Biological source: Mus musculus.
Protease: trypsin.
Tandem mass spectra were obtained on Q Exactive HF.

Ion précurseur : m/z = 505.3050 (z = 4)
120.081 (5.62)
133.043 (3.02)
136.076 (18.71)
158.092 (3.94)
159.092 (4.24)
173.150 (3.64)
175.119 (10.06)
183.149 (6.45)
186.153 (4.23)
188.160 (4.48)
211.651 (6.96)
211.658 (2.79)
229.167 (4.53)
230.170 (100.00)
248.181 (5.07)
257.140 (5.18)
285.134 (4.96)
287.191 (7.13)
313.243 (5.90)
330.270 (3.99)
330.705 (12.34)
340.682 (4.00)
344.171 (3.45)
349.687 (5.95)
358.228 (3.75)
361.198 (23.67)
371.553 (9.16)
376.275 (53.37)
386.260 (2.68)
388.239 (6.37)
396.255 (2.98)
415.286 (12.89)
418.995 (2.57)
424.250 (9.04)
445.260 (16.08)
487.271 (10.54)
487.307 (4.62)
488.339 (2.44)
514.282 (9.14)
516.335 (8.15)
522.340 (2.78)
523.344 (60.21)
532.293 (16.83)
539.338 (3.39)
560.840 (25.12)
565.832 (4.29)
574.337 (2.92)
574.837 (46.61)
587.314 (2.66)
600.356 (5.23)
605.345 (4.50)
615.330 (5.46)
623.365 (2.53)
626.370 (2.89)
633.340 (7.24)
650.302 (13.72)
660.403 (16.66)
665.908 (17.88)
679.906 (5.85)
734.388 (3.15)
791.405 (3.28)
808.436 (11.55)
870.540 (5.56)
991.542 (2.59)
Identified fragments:
376.275 → y1
523.344 → y2
660.403 → y3
330.705 → y3^2
870.540 → y5
287.191 → b1
388.239 → b2
445.260 → b3
532.293 → b4
633.340 → b5
734.388 → b6
791.405 → b7
574.837 → b8^2
623.365 → b9^2
679.906 → b10^2
514.282 → b4-H2O
615.330 → b5-H2O
565.832 → b8-H2O^2
605.345 → a5
257.140 → HF-CO internal
285.134 → HF internal
415.286 → GK[TMT6plex] internal
516.335 → TGK[TMT6plex] internal
120.081 → imm(F)
230.170 → tag ion
Peptide candidates:
* [TMT6plex]-GTGSTTGK[TMT6plex]PLHFK[TMT6plex] [99%]
Modifications: a TMT 6/10/11-plex tag on the N-terminus, a TMT 6/10/11-plex tag on K8 and a TMT 6/10/11-plex tag on K13; Molecular formula: C83[13C]12H155N20[15N]3O24; Precursor error: -1.0 ppm; Cleavages seen: 12 of 12; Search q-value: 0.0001; Protein match: Peptidyl-prolyl cis-trans isomerase D (Ppid, Q9CR16); Position in protein: 57-69; Protein's organism: Mus musculus; Precursor neutral mass: 2017.191 Da